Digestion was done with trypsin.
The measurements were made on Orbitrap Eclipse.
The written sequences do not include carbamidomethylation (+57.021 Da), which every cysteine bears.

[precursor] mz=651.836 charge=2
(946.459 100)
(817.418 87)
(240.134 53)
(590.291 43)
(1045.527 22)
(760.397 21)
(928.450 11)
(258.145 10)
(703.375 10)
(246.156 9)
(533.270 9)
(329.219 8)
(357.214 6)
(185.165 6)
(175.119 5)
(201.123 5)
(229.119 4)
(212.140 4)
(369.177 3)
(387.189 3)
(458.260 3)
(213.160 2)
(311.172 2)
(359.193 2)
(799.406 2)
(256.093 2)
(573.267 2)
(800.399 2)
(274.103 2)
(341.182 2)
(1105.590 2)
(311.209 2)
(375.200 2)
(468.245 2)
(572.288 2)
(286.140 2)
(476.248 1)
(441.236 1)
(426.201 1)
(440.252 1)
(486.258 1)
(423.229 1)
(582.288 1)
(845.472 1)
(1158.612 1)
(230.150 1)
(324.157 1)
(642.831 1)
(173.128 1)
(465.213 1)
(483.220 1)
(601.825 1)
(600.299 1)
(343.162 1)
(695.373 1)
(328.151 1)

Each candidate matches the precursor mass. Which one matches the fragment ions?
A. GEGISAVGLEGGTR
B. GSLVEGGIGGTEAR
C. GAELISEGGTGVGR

Answer: B
In terms of matched b and y ions, the counts are 1 for A, 16 for B and 1 for C.

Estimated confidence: very high, 99%
What each peak is: 946.459 [y10], 817.418 [y9], 240.134 [b3-H2O], 590.291 [y6], 1045.527 [y11], 760.397 [y8], 928.450 [y10-H2O], 258.145 [b3], 703.375 [y7], 246.156 [y2], 533.270 [y5], 329.219 [a4], 357.214 [b4], 185.165 [internal LV-CO], 175.119 [y1], 201.123 [internal SL], 229.119 [internal VE], 458.260 [a5], 213.160 [internal LV], 799.406 [y9-H2O], 573.267 [y6-NH3], 375.200 [y3], 468.245 [b5-H2O], 286.140 [internal VEG], 476.248 [y4], 486.258 [b5], 582.288 [b7-H2O], 1158.612 [y12], 230.150 [a3], 642.831 [parent-H2O++], 173.128 [internal SL-CO], 600.299 [b7], 343.162 [internal VEGG], 695.373 [b8-H2O]